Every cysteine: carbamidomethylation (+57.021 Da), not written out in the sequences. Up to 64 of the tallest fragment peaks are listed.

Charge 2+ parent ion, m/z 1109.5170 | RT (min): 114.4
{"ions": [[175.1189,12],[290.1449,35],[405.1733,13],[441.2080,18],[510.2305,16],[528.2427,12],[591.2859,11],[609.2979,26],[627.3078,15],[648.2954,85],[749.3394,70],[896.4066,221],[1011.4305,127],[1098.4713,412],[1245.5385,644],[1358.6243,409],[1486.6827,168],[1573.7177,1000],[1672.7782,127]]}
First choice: SLGSGGSVSQLFSN[Deamidated]FTGSVDDR - firm
Precursor error: +0.4 ppm; Matched intensity: 98%; Bonds covered: 13 of 21; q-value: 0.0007; Source protein: Olfactomedin-4 (OLFM4, Q6UX06); Taxon: Homo sapiens; Neutral mass: 2217.019 Da
Assigned peaks: 175.1189 [y_1], 290.1449 [y_2], 405.1733 [y_3], 441.2080 [b_6-H2O], 528.2427 [b_7-H2O], 627.3078 [b_8-H2O], 648.2954 [y_6], 749.3394 [y_7], 896.4066 [y_8], 1011.4305 [y_9], 1098.4713 [y_10], 1245.5385 [y_11], 1358.6243 [y_12], 1486.6827 [y_13], 1573.7177 [y_14], 1672.7782 [y_15]

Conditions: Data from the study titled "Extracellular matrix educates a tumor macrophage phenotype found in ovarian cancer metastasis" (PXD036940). Sampled organism(s): Homo sapiens. Conditions of this sample: clinical group: ovarian cancer metastasis; extract: ECM enrichment, urea solubilization, trypsin digest. The digesting enzyme was trypsin. The instrument in this experiment was Q Exactive.